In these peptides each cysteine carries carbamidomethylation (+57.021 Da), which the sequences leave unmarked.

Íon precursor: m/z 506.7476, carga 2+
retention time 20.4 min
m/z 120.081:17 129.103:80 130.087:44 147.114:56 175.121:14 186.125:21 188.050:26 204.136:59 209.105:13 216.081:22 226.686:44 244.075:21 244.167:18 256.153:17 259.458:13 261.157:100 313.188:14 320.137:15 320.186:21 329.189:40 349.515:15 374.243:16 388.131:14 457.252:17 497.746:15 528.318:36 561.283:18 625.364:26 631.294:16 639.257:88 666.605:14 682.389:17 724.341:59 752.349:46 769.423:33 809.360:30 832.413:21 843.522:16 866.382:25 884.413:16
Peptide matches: none found

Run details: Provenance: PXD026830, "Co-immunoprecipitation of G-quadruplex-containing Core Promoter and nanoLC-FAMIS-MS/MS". Taxon: Homo sapiens. The digesting enzyme was trypsin. Mass spectrometer Orbitrap Exploris 480, fragmentation HCD.